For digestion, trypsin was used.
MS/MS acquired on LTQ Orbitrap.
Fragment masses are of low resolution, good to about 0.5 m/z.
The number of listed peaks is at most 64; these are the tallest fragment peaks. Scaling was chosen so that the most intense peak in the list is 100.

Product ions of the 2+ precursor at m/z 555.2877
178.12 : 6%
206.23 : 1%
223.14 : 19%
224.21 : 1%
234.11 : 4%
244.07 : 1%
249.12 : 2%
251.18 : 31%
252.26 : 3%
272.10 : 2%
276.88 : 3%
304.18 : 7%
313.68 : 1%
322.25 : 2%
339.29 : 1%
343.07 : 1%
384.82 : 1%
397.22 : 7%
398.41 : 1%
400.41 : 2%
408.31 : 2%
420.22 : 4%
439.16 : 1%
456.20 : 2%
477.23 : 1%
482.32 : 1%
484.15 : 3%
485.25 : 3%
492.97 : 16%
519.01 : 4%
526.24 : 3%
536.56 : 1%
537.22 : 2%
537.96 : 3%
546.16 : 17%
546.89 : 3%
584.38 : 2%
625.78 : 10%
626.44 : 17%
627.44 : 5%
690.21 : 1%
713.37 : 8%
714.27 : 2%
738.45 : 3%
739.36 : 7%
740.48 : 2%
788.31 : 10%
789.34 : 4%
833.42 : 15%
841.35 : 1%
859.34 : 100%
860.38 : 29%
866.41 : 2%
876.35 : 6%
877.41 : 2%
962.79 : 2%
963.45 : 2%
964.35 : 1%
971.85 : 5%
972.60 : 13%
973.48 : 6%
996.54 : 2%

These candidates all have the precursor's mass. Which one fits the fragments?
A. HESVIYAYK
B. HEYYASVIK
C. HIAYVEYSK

C fits best. Matched ions (b and y): 4 for A, 3 for B and 16 for C.

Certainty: almost certain, 99%
Annotated peaks:
223.14: a2+
234.11: y2+
251.18: b2+
304.18: b3-H2O+
397.22: y3+
398.41: y3+ 13C
526.24: y4+
546.16: p-H2O++
584.38: b5+
713.37: b6+
714.27: b6+ 13C
788.31: y6+
789.34: y6+ 13C
859.34: y7+
860.38: y7+ 13C
876.35: b7+
877.41: b7+ 13C
963.45: b8+
964.35: b8+ 13C
972.60: y8+
973.48: y8+ 13C